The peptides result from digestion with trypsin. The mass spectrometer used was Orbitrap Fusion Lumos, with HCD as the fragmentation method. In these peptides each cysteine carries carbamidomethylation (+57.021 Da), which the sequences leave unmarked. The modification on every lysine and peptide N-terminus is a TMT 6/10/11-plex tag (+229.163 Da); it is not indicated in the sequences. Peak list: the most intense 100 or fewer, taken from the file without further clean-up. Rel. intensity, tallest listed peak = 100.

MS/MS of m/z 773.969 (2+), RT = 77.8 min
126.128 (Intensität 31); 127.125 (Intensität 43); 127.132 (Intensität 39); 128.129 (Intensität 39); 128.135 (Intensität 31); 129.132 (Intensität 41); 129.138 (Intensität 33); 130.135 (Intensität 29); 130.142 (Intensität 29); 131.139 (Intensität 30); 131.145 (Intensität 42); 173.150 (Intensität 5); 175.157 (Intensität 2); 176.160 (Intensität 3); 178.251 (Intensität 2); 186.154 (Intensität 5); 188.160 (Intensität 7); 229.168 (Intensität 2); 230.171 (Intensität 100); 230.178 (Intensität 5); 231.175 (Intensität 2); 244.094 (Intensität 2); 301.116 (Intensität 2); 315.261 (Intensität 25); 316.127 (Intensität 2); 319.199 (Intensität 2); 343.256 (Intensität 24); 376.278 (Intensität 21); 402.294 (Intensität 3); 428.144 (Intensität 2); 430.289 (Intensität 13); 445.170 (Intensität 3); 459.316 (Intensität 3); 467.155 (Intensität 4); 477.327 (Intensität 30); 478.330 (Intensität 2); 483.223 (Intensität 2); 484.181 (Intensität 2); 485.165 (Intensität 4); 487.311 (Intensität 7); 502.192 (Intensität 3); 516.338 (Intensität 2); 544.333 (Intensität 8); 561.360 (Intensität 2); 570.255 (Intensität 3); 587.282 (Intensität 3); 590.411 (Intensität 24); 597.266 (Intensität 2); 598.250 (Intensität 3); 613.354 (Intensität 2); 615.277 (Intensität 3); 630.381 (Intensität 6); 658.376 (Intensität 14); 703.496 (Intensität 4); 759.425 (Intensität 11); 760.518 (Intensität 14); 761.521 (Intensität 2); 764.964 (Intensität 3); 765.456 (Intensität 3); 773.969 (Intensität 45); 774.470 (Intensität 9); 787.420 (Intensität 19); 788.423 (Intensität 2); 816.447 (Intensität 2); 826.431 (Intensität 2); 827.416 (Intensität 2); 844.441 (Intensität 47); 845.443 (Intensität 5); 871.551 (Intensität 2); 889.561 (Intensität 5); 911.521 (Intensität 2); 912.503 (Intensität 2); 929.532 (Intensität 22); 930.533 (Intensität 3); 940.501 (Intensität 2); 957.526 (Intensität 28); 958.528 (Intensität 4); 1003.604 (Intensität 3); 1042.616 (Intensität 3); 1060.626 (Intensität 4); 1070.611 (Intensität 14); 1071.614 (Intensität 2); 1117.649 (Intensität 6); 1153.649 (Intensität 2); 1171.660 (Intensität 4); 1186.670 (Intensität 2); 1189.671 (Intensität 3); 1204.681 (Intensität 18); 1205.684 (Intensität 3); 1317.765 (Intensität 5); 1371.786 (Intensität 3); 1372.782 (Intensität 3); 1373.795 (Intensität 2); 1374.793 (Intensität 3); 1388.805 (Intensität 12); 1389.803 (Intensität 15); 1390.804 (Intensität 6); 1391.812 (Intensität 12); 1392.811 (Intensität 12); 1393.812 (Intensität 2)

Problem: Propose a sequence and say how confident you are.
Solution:
1. ISGGNEGIITK (confident, 99%)

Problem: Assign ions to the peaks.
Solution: reporter = 126.13 | reporter = 127.13 | reporter = 127.13 | reporter = 128.13 | reporter = 128.14 | reporter = 129.13 | reporter = 129.14 | reporter = 130.14 | reporter = 130.14 | reporter = 131.14 | reporter = 131.15 | cleaved tag = 230.17 | cleaved tag isotope = 231.18 | NE internal = 244.09 | GNE internal = 301.12 | a(1) = 315.26 | SGGN internal = 316.13 | b(1) = 343.26 | y(1) = 376.28 | a(2) = 402.29 | b(2) = 430.29 | a(3) = 459.32 | y(2) = 477.33 | y(2) isotope = 478.33 | b(3) = 487.31 | a(4) = 516.34 | b(4) = 544.33 | y(3) = 590.41 | a(5) = 630.38 | b(5) = 658.38 | y(4) = 703.50 | a(6) = 759.43 | y(5) = 760.52 | y(5) isotope = 761.52 | p-H2O++ = 764.96 | p-NH3++ = 765.46 | p++ = 773.97 | p++ isotope = 774.47 | b(6) = 787.42 | b(6) isotope = 788.42 | a(7) = 816.45 | b(7)-H2O = 826.43 | b(7)-NH3 = 827.42 | b(7) = 844.44 | b(7) isotope = 845.44 | y(6)-H2O = 871.55 | y(6) = 889.56 | a(8) = 929.53 | a(8) isotope = 930.53 | b(8)-NH3 = 940.50 | b(8) = 957.53 | b(8) isotope = 958.53 | y(7) = 1003.60 | y(8)-H2O = 1042.62 | y(8) = 1060.63 | b(9) = 1070.61 | b(9) isotope = 1071.61 | y(9) = 1117.65 | b(10)-H2O = 1153.65 | b(10) = 1171.66 | y(10)-H2O = 1186.67 | y(10) = 1204.68 | y(10) isotope = 1205.68

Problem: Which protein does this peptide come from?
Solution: Swt1-like HEPN domain-containing protein (Dhaf_0639, B8FV58), residues 878 to 888.

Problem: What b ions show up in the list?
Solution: b1, b2, b3, b4, b5, b6, b7, b8, b9 and b10.